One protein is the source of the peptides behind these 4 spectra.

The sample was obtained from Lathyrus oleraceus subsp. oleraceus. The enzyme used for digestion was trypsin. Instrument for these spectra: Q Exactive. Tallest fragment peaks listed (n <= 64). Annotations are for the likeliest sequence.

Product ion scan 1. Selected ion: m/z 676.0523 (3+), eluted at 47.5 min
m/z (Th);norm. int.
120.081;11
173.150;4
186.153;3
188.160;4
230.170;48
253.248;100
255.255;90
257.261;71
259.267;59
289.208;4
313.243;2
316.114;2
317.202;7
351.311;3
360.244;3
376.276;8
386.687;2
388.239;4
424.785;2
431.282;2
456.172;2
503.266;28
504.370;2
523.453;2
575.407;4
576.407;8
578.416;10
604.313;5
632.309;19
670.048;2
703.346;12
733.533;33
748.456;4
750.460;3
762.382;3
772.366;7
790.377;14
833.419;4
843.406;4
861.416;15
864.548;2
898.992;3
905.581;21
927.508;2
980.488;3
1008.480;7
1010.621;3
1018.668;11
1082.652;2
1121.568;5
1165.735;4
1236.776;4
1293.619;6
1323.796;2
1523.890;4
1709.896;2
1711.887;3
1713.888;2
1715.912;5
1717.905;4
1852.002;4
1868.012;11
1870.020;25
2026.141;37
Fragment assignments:
y1+ +K[TMT6plex]	376.276
y2+ +K[TMT6plex]	733.533
y3++ +D	424.785
y4+ +G	905.581
y5+ +I	1018.668
y6+ +F	1165.735
y7+ +A	1236.776
y8+ +S	1323.796
y10+ +EA	1523.890
b1+ +[TMT6plex]-S	317.202
b2+ +A	388.239
b3+ +D	503.266
b4+ +E	632.309
b5+ +A	703.346
b6+ +S	790.377
b7+ +A	861.416
b8+ +F	1008.480
b9+ +I	1121.568
b11+ +GD	1293.619
b6-H2O+	772.366
b7-H2O+	843.406
a1+	289.208
a2+	360.244
a4+	604.313
a6+	762.382
a7+	833.419
a8+	980.488
prec-H2O+++	670.048
prec+	2026.141
ADE internal	316.114
immonium F	120.081
whole tag	230.170
Assignment: [TMT6plex]-SADEASAFIGDK[TMT6plex]K[TMT6plex]
ID confidence: 0.99
Competing matches: nothing close

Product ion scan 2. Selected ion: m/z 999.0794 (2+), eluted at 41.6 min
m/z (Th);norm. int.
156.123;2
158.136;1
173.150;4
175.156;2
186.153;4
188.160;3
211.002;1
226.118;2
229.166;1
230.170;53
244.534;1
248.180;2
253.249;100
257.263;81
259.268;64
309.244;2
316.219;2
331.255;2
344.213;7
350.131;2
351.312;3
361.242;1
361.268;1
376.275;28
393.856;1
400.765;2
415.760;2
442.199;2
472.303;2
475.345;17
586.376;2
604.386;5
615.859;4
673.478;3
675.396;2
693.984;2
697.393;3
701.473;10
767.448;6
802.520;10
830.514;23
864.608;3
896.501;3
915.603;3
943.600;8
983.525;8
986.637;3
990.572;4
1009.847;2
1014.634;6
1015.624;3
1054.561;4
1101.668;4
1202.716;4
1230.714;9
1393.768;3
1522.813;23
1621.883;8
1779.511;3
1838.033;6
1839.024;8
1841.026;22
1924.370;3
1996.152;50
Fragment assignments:
y1+ +K[TMT6plex]	376.275
y2+ +V	475.345
y3+ +E	604.386
y4+ +Y	767.448
y5+ +E	896.501
y6+ +S	983.525
y7+ +A	1054.561
b1+ +[TMT6plex]-N	344.213
b2+ +K[TMT6plex]	701.473
b3+ +E	830.514
b4+ +L	943.600
b5+ +A	1014.634
b6+ +S	1101.668
b7+ +E	1230.714
b7++	615.859
b8+ +Y	1393.768
b8++	697.393
b9+ +E	1522.813
b10+ +V	1621.883
y3-H2O+	586.376
a1+	316.219
a2+	673.478
a3+	802.520
a4+	915.603
a5+	986.637
a7+	1202.716
prec-NH3++	990.572
whole tag	230.170
Assignment: [TMT6plex]-NK[TMT6plex]ELASEYEVK[TMT6plex]
ID confidence: 0.99
Competing matches: nothing close

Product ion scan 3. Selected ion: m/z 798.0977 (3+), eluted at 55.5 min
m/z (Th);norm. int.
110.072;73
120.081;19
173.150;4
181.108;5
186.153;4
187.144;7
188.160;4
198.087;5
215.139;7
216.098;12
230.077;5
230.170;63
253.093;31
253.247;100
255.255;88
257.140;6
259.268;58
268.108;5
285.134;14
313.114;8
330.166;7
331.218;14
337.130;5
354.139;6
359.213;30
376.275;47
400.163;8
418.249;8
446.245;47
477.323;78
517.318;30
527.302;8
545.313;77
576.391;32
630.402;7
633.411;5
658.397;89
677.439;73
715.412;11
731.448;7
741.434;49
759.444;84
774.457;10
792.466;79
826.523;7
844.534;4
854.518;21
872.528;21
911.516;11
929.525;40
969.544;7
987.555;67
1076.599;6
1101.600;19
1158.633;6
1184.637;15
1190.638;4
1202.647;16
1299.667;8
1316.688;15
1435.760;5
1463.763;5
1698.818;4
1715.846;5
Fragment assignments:
y1+ +K[TMT6plex]	376.275
y2+ +T	477.323
y3+ +V	576.391
y4+ +T	677.439
y5+ +D	792.466
y6+ +H	929.525
y7+ +F	1076.599
y8+ +N	1190.638
b1+ +[TMT6plex]-E	359.213
b2+ +S	446.245
b3+ +V	545.313
b4+ +L	658.397
b5+ +T	759.444
b6+ +L	872.528
b7+ +D	987.555
b8+ +N	1101.600
b9+ +T	1202.647
b10+ +N	1316.688
b11+ +F	1463.763
b13+ +HD	1715.846
y5-H2O+	774.457
y6-H2O+	911.516
b3-H2O+	527.302
b5-H2O+	741.434
b6-H2O+	854.518
b7-H2O+	969.544
b9-H2O+	1184.637
b10-NH3+	1299.667
b13-NH3+	1698.818
a1+	331.218
a2+	418.249
a3+	517.318
a4+	630.402
a5+	731.448
a6+	844.534
a11+	1435.760
LT-CO internal	187.144
NT-H2O internal	198.087
LT internal	215.139
NT internal	216.098
DN internal	230.077
HD internal	253.093
FH-CO internal	257.140
FH internal	285.134
TLD internal	330.166
HDT internal	354.139
FHD internal	400.163
immonium H	110.072
immonium F	120.081
whole tag	230.170
Assignment: [TMT6plex]-ESVLTLDNTNFHDTVTK[TMT6plex]
ID confidence: 0.99
Competing matches: nothing close

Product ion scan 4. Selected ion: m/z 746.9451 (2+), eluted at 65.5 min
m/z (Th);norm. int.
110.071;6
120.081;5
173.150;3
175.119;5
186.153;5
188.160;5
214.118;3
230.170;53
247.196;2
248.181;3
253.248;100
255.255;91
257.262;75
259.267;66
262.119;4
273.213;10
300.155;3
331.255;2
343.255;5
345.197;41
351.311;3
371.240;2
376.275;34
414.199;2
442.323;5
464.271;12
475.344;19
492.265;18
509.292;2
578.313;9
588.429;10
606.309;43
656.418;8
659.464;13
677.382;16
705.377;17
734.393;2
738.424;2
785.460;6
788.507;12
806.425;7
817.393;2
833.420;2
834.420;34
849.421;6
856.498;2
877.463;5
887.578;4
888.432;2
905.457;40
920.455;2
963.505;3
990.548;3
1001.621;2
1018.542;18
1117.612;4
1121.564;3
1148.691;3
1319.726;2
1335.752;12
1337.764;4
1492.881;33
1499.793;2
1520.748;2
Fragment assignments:
y1+ +K[TMT6plex]	376.275
y2+ +V	475.344
y3+ +L	588.429
y4+ +A	659.464
y5+ +E	788.507
y6+ +V	887.578
y7+ +N	1001.621
y8+ +F	1148.691
b1+ +[TMT6plex]-D	345.197
b2+ +F	492.265
b3+ +N	606.309
b4+ +V	705.377
b5+ +E	834.420
b6+ +A	905.457
b7+ +L	1018.542
b8+ +V	1117.612
b5-NH3+	817.393
b6-NH3+	888.432
a2+	464.271
a3+	578.313
a4+	677.382
a5+	806.425
a6+	877.463
a7+	990.548
prec-NH3++	738.424
prec+	1492.881
VEA internal	300.155
NVEA internal	414.199
immonium F	120.081
whole tag	230.170
Assignment: [TMT6plex]-DFNVEALVK[TMT6plex]
ID confidence: 0.99
Competing matches: nothing close

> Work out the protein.
Protein disulfide-isomerase (KIW84_052612, A0A9D4WP68, Pisum sativum).

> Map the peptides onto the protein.
ESVLTLDNTNFHDTVTK (31-47), NKELASEYEVK (96-106), SADEASAFIGDKK (150-162), DFNVEALVK (229-237).

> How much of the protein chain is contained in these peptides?
The coverage comes to 50 of 510 residues, or 10%.